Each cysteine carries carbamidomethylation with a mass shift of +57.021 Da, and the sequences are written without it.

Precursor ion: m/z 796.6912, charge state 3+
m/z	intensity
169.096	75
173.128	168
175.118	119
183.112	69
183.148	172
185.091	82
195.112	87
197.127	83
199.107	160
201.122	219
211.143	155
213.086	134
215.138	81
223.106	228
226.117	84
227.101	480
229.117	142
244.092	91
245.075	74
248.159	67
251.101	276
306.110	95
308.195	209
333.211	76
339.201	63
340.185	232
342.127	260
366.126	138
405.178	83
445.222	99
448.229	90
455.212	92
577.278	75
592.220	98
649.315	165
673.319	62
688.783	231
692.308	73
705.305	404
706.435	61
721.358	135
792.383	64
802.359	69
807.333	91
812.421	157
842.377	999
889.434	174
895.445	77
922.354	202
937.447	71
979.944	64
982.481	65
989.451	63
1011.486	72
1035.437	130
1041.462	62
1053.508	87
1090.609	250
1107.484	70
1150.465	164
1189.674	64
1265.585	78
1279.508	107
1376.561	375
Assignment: SYDPELPPLPEDIDDDEDSVK
Chance of being right: 0.99
Other possibilities: none
PTMs: none
Theoretical neutral mass: 2387.0540 Da
Precursor error: -0.9 ppm
Matched intensity: 50%
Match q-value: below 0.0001
Protein: MAGUK p55 scaffold protein 7a (MPP7, A0A671YN75)
Organism: Sparus aurata
Order taken from the database: S1-Y2, P4-E5, P8-L9, E17-D18, S19-K21
Ion assignments:
ion	m/z
a2	223.106
b2	251.101
int(LPP)	308.195
y3	333.211
int(PEL)	340.185
int(DPE)	342.127
b3	366.126
int(DPEL)	455.212
y5	577.278
b5	592.220
int(PPLPED)	649.315
y12^2	688.783
y6	692.308
b6	705.305
b7	802.359
y7	807.333
y15^2	842.377
y8	922.354
y9	1035.437
y10	1150.465
y11	1279.508
y12	1376.561

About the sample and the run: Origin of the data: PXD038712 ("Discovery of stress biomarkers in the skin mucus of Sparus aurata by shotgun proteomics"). Species sampled: Sparus aurata. Experimental condition: material: skin mucus; treatment: hypoxia. Digestion: trypsin. Source instrument: Q Exactive.